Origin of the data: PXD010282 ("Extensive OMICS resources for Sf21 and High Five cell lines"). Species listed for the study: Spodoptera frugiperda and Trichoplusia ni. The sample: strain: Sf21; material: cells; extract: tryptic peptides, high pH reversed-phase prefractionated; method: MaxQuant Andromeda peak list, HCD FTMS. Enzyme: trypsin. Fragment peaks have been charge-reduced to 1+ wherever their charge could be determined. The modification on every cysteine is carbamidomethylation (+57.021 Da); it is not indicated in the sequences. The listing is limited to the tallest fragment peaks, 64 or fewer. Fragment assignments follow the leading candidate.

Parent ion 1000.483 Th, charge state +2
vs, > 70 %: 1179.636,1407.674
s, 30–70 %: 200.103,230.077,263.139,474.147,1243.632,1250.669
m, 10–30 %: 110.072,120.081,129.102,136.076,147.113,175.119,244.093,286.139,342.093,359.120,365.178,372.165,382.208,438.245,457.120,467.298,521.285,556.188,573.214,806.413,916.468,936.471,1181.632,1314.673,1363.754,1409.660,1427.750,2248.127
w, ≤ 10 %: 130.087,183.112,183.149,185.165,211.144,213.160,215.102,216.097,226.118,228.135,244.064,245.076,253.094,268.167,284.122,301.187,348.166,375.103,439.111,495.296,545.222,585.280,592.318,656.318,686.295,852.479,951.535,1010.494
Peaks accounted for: 147.113 = y1 +K, 301.187 = y3 +GP, 438.245 = y4 +H, 585.280 = y5 +M(+15.99), 656.318 = y6 +A, 916.468 = y8 +FL, 1243.632 = y11 +PMV, 1314.673 = y12 +A, 1427.750 = y13 +L, 230.077 = b2 +DN, 359.120 = b3 +E, 474.147 = b4 +D, 573.214 = b5 +V, 686.295 = b6 +L, 129.102 = y1-H2O, 130.087 = y1-NH3, 521.285 = y5-CH4SO, 592.318 = y6-CH4SO, 951.535 = y9-CH4SO, 1179.636 = y11-CH4SO, 1250.669 = y12-CH4SO, 1363.754 = y13-CH4SO, 342.093 = b3-NH3, 457.120 = b4-NH3, 556.188 = b5-NH3, 545.222 = a5, 110.072 = immonium H, 120.081 = immonium F
ID: DNEDVLAPMVFLAM(+15.99)HGPK
Confidence: 0.99
Modified residues: oxidation on M14; Calculated mass: 1998.9543 Da; Share of listed intensity explained: 56%; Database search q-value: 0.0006